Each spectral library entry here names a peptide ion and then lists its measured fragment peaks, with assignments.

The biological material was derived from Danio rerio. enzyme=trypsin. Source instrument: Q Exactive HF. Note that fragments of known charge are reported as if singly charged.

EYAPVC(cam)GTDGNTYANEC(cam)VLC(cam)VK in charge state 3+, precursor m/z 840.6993
<peaks>
    m/z=175.119 | int=11.1
    m/z=186.088 | int=12.5 | assignment=AN internal
    m/z=197.129 | int=12.6 | assignment=PV internal
    m/z=201.124 | int=11.1
    m/z=216.063 | int=25.0
    m/z=230.077 | int=15.0
    m/z=240.133 | int=13.0
    m/z=246.182 | int=20.0 | assignment=y2
    m/z=260.105 | int=12.0 | assignment=VC(cam) internal
    m/z=265.119 | int=43.5 | assignment=a2
    m/z=269.124 | int=22.3
    m/z=275.103 | int=14.5 | assignment=b2-H2O
    m/z=287.135 | int=15.9
    m/z=293.115 | int=24.2 | assignment=b2
    m/z=318.146 | int=11.6
    m/z=325.188 | int=11.3
    m/z=343.164 | int=13.0
    m/z=346.141 | int=12.0 | assignment=b3-H2O
    m/z=357.160 | int=10.6 | assignment=PVC(cam) internal
    m/z=364.149 | int=10.7 | assignment=b3
    m/z=368.193 | int=12.3
    m/z=406.213 | int=48.4 | assignment=y3
    m/z=519.299 | int=44.4 | assignment=y4
    m/z=614.353 | int=41.7
    m/z=618.365 | int=10.7 | assignment=y5
    m/z=630.261 | int=10.9
    m/z=778.400 | int=31.5 | assignment=y6
    m/z=779.390 | int=12.3
    m/z=902.363 | int=14.3
    m/z=907.429 | int=20.5 | assignment=y7
    m/z=922.945 | int=10.3
    m/z=1021.477 | int=90.0 | assignment=y8
    m/z=1076.510 | int=20.3
    m/z=1092.515 | int=100.0 | assignment=y9
    m/z=1208.552 | int=11.0
    m/z=1239.531 | int=14.9
    m/z=1255.580 | int=34.0 | assignment=y10
    m/z=1293.670 | int=76.5
    m/z=1295.663 | int=13.6
    m/z=1340.599 | int=11.4
</peaks>
Match confidence: very high

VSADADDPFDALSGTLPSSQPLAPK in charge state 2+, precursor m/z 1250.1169
<peaks>
    m/z=204.086 | int=7.7
    m/z=226.155 | int=5.1 | assignment=y2-H2O
    m/z=244.166 | int=30.3 | assignment=y2
    m/z=302.097 | int=3.5 | assignment=DAD internal
    m/z=315.203 | int=9.8 | assignment=y3
    m/z=360.155 | int=8.7 | assignment=DPF internal
    m/z=400.182 | int=5.1 | assignment=PSSQ internal
    m/z=431.192 | int=4.4 | assignment=PFDA internal
    m/z=475.178 | int=3.9
    m/z=488.162 | int=3.5
    m/z=525.340 | int=47.3 | assignment=y5
    m/z=544.276 | int=5.0 | assignment=PFDAL internal
    m/z=559.239 | int=3.7 | assignment=b6
    m/z=575.194 | int=4.8
    m/z=656.246 | int=3.8 | assignment=b7-H2O
    m/z=674.263 | int=16.7 | assignment=b7
    m/z=681.356 | int=9.0
    m/z=918.368 | int=3.9 | assignment=b9
    m/z=924.515 | int=100.0 | assignment=y9
    m/z=1037.588 | int=8.9 | assignment=y10
    m/z=1038.605 | int=9.7
    m/z=1104.446 | int=6.5 | assignment=b11
    m/z=1138.638 | int=10.8 | assignment=y11
    m/z=1195.673 | int=35.4 | assignment=y12
    m/z=1197.664 | int=4.1
    m/z=1218.549 | int=4.0
    m/z=1282.699 | int=77.9 | assignment=y13
    m/z=1395.779 | int=10.3 | assignment=y14
    m/z=1396.793 | int=12.3 | assignment=y14 isotope
    m/z=1397.779 | int=5.3
    m/z=1432.554 | int=5.0
    m/z=1466.832 | int=21.2 | assignment=y15
    m/z=1468.824 | int=5.0
    m/z=1471.685 | int=4.4
    m/z=1558.721 | int=3.4
    m/z=1581.833 | int=13.1 | assignment=y16
    m/z=1583.820 | int=3.8
    m/z=1809.875 | int=3.4
    m/z=1825.943 | int=9.3 | assignment=y18
    m/z=1826.979 | int=19.0
</peaks>
Match confidence: very high

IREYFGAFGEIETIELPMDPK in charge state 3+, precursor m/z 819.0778
<peaks>
    m/z=175.119 | int=5.6
    m/z=187.071 | int=6.5 | assignment=GE internal
    m/z=200.140 | int=4.3
    m/z=204.135 | int=4.8
    m/z=205.098 | int=4.1 | assignment=FG internal
    m/z=215.139 | int=5.9 | assignment=TI internal
    m/z=228.133 | int=4.1
    m/z=243.134 | int=6.1 | assignment=EI internal
    m/z=244.166 | int=36.3 | assignment=y2
    m/z=305.182 | int=4.7
    m/z=326.173 | int=4.5
    m/z=334.140 | int=3.9 | assignment=FGE internal
    m/z=344.127 | int=20.5 | assignment=PMD internal
    m/z=370.106 | int=3.9
    m/z=411.260 | int=6.8
    m/z=487.168 | int=4.4
    m/z=576.274 | int=4.8
    m/z=587.285 | int=50.1 | assignment=y5
    m/z=663.311 | int=9.6
    m/z=700.368 | int=17.0 | assignment=y6
    m/z=709.364 | int=4.7 | assignment=b5
    m/z=829.412 | int=30.7 | assignment=y7
    m/z=837.426 | int=22.8 | assignment=b7
    m/z=942.489 | int=9.7 | assignment=y8
    m/z=956.510 | int=4.9
    m/z=984.487 | int=8.5 | assignment=b8
    m/z=985.481 | int=8.5 | assignment=b8 isotope
    m/z=1002.430 | int=5.5
    m/z=1040.464 | int=9.0
    m/z=1041.506 | int=17.8 | assignment=b9
    m/z=1043.547 | int=25.2 | assignment=y9
    m/z=1115.532 | int=5.3
    m/z=1139.535 | int=9.7
    m/z=1142.557 | int=7.2 | assignment=a10
    m/z=1170.559 | int=100.0 | assignment=b10
    m/z=1248.716 | int=9.6
    m/z=1283.634 | int=7.7 | assignment=b11
    m/z=1284.654 | int=7.5
    m/z=1412.672 | int=6.9
    m/z=1412.683 | int=8.8 | assignment=b12
</peaks>
Match confidence: very high